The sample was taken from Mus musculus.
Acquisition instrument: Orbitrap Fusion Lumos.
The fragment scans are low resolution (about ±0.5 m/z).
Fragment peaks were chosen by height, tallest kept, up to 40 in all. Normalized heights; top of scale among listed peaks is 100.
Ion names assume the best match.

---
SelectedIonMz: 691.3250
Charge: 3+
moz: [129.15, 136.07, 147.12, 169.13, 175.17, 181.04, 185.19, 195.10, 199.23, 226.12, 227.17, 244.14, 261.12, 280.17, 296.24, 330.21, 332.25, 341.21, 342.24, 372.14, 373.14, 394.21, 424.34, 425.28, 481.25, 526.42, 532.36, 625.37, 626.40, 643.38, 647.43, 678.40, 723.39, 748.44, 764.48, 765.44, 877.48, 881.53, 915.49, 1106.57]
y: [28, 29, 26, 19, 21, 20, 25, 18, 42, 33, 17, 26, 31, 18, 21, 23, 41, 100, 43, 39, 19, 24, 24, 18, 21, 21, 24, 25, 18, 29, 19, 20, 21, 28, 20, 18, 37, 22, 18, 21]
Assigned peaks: 129.15: y1-H2O | 136.07: imm Y | 147.12: y1 | 199.23: a2 | 296.24: b3-H3PO4 | 332.25: y3 | 394.21: b3 | 532.36: y5 | 643.38: b6-H3PO4 | 647.43: y6 | 723.39: b6-H2O | 748.44: y7 | 877.48: y8 | 1106.57: y10
Candidate: LLS[Phospho]PYSPQTQETDSIGQK
Reliability: 0.75
Other contenders: LLSPYS[Phospho]PQTQETDSIGQK (0.20)
Localization is not certain.
Protein match: Disco-interacting protein 2 homolog B (Dip2b, Q3UH60)
Protein positions: 48-65